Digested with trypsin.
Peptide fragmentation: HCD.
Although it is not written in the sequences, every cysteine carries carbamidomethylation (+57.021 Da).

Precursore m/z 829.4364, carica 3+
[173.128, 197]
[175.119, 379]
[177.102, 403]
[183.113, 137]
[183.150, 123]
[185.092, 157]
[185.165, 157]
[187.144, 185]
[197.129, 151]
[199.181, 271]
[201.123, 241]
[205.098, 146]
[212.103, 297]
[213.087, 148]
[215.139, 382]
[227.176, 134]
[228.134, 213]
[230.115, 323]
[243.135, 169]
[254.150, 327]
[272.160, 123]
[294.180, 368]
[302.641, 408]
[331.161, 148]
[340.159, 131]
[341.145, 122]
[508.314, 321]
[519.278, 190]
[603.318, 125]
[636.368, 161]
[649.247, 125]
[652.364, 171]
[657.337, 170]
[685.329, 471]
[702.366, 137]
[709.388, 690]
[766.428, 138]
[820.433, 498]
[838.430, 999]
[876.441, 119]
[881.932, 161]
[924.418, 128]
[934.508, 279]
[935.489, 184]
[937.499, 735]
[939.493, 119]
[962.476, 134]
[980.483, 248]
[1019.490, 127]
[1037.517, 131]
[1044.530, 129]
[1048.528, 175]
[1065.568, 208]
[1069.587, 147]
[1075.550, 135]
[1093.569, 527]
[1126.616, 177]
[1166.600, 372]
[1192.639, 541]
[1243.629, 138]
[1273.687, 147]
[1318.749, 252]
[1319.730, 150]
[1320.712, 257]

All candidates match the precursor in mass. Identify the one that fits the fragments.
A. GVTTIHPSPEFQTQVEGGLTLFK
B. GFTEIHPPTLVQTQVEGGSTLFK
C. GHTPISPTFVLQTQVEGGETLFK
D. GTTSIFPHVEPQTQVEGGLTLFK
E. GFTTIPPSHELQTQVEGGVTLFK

B, namely GFTEIHPPTLVQTQVEGGSTLFK. b and y ions matched to peaks: 7 for A, 14 for B, 3 for C, 7 for D and 4 for E.

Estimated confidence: secure, 99%
Peak assignments: y8+ at 838.43 | y9+ at 937.50 | y7+ at 709.39 | b11+ at 1192.64 | b10+ at 1093.57 | y8-H2O+ at 820.43 | b6+ at 685.33 | a2+ at 177.10 | TL internal at 215.14 | y11+ at 1166.60 | y2+ at 294.18 | QT internal at 230.12 | y4+ at 508.31 | QT-H2O internal at 212.10 | b12+ at 1320.71 | b9+ at 980.48 | VQ internal at 228.13 | y10+ at 1065.57 | TL-CO internal at 187.14 | y10-NH3+ at 1048.53 | y6+ at 652.36 | a6+ at 657.34 | EI internal at 243.14 | PPTLVQ internal at 636.37 | TL-H2O internal at 197.13 | b2+ at 205.10 | b13-H2O++ at 702.37 | b10-H2O+ at 1075.55 | b9-H2O+ at 962.48